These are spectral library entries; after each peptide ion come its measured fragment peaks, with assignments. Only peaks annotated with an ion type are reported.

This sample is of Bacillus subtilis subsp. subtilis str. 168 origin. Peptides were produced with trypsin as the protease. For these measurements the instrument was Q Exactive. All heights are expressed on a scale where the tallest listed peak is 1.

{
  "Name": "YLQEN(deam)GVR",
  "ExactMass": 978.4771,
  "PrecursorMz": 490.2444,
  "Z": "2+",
  "peakList": [[101.071,0.065,"imm. Q"],[102.055,0.034,"imm. E"],[112.087,0.018,"imm. R-NH3"],[136.076,1.000,"imm. Y"],[158.092,0.025,"y1-NH3"],[175.119,0.173,"y1"],[242.149,0.027,"int LQ"],[249.160,0.512,"a2"],[277.155,0.077,"b2"],[331.209,0.332,"y3"],[343.166,0.033,"y6-H2O++"],[405.212,0.055,"b3"],[429.208,0.034,"y4-NH3"],[446.235,0.273,"y4"],[557.266,0.018,"y5-H2O"],[575.278,0.202,"y5"],[685.321,0.042,"y6-H2O"],[686.310,0.091,"y6-NH3"],[703.337,0.298,"y6"],[816.420,0.069,"y7"]]
}
P(correct): 0.99

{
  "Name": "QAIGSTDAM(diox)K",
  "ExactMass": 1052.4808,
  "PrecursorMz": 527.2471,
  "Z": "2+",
  "peakList": [[101.072,0.063,"a1"],[129.103,1.000,"y1-H2O"],[130.087,0.466,"y1-NH3"],[147.113,0.668,"y1"],[172.108,0.432,"a2"],[182.093,0.637,"b2-H2O"],[183.077,0.160,"b2-NH3"],[200.103,0.315,"b2"],[292.136,0.059,"y2-H2O"],[295.175,0.097,"b3-H2O"],[296.161,0.082,"b3-NH3"],[310.144,0.231,"y2"],[313.187,0.139,"b3"],[496.215,0.073,"y4"],[597.259,0.087,"y5"],[655.302,0.099,"b7-H2O"],[684.291,0.107,"y6"],[741.310,0.560,"y7"],[854.388,0.271,"y8"]]
}
P(correct): 0.90